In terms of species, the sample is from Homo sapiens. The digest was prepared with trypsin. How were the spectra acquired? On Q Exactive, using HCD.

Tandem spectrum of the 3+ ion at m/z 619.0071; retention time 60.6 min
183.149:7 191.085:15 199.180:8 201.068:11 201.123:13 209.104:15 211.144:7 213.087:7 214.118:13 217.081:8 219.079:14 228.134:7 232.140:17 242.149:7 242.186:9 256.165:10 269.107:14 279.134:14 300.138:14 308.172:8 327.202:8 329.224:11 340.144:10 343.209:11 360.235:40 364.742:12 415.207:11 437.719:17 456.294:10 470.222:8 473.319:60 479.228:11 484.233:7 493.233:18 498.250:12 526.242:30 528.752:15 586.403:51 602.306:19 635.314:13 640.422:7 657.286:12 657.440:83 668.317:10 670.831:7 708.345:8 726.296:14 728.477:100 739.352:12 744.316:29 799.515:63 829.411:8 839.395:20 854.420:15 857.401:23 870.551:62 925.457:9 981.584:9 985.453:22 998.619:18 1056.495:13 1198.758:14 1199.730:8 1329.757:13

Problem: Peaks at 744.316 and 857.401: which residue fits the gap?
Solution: The distance between the peaks is 113.085, which fits the residue mass of leucine or isoleucine (L/I), 113.084.

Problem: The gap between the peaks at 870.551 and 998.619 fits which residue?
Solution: It works out to 128.068, which fits glutamine (Q) (residue mass 128.059).

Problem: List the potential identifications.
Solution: MSVAHMSLQAAAALLKGR
Probability: 0.99

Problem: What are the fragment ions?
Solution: 191.085 [a2]; 201.068 [b2-H2O]; 201.123 [int SL]; 209.104 [int AH]; 214.118 [int AAA]; 219.079 [b2]; 232.140 [y2]; 242.149 [int LQ]; 242.186 [int LK]; 256.165 [int AAL]; 269.107 [int HM]; 300.138 [b3-H2O]; 308.172 [int VAH]; 327.202 [int AAAL]; 329.224 [y6++]; 340.144 [int AHM]; 343.209 [y3-NH3]; 360.235 [y3]; 364.742 [y7++]; 456.294 [y4-NH3]; 473.319 [y4]; 493.233 [b9++]; 498.250 [a5]; 526.242 [b5]; 528.752 [b10++]; 586.403 [y5]; 657.286 [b6]; 657.440 [y6]; 728.477 [y7]; 744.316 [b7]; 799.515 [y8]; 829.411 [a8]; 839.395 [b8-H2O]; 857.401 [b8]; 870.551 [y9]; 981.584 [y10-NH3]; 985.453 [b9]; 998.619 [y10]; 1056.495 [b10]; 1329.757 [y13]

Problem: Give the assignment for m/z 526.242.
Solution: m/z 526.242 is assigned as b5, that is, the first 5 residues (MSVAH), charge 1+.

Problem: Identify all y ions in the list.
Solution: y2, y3, y4, y5, y6, y7, y8, y9, y10 and y13.

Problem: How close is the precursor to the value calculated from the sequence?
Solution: We calculate m/z 619.0062, so the error is +1.4 ppm.

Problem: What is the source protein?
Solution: Inactive rhomboid protein 2 (RHBDF2, Q6PJF5), residues 238 to 255.